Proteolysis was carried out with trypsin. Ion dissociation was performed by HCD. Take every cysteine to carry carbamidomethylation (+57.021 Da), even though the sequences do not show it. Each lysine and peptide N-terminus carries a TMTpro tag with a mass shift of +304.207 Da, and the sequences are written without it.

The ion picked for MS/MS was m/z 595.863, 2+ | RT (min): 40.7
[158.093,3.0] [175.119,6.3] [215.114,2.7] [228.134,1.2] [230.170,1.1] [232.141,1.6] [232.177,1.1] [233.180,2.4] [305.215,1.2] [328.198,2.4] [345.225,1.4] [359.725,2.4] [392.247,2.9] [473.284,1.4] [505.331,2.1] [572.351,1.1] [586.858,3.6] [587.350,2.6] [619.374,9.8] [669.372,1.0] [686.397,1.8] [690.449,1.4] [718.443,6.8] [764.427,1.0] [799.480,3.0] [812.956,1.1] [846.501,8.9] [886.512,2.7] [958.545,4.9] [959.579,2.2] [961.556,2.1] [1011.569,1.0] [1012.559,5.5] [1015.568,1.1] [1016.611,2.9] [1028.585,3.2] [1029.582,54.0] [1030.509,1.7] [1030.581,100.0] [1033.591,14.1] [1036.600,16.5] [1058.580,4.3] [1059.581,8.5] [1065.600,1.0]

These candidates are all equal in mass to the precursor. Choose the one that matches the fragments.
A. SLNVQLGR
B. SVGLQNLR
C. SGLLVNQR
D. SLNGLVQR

Result: A, SLNVQLGR. b and y ions matched: 14 for A, 4 for B, 4 for C and 8 for D.

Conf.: 99%
Fragment matches: y1-NH3+ = 158.09; y1+ = 175.12; y2-NH3+ = 215.11; y2+ = 232.14; tag ion = 305.22; y3-NH3+ = 328.20; y3+ = 345.23; b1+ = 392.25; y4+ = 473.28; b2+ = 505.33; y5+ = 572.35; precursor-H2O++ = 586.86; precursor-NH3++ = 587.35; b3+ = 619.37; y6-NH3+ = 669.37; y6+ = 686.40; a4+ = 690.45; b4+ = 718.44; y7+ = 799.48; b5+ = 846.50; b6+ = 959.58; b7+ = 1016.61